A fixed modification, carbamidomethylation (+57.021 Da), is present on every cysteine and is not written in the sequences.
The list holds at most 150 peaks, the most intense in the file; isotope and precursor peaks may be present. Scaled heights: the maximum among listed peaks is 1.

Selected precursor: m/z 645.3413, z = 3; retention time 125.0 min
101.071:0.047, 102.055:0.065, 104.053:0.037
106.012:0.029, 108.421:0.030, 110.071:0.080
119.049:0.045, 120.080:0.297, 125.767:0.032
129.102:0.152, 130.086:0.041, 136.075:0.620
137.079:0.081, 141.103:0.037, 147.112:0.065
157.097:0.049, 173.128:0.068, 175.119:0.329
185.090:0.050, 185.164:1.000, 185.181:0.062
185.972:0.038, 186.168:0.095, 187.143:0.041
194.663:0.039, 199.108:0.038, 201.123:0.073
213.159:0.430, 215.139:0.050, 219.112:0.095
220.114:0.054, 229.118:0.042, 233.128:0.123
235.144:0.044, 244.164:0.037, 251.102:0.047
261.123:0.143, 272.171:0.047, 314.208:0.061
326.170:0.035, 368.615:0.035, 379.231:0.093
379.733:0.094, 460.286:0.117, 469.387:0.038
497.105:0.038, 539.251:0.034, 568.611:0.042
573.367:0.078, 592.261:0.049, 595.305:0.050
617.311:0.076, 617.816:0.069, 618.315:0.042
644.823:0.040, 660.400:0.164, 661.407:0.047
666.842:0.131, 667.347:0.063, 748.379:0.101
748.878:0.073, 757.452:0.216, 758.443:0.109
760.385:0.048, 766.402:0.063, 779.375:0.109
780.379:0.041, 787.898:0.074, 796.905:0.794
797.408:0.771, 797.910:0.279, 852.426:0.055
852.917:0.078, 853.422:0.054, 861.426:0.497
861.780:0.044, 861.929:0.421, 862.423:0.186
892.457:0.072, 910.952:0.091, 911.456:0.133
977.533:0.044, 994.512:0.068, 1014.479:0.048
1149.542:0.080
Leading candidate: no reliable match
Measured neutral mass: 1933.002 Da

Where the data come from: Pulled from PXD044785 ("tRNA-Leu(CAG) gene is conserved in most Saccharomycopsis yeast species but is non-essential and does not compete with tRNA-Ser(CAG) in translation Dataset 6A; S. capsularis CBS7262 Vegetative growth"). Origin (species): Saccharomycopsis capsularis. Recorded for this sample: strain: CBS7262; material: cells; time: vegetative growth, 3 days; medium: YPD agar. Protein cleavage by trypsin. For these measurements the instrument was Q Exactive and fragmentation was done by HCD.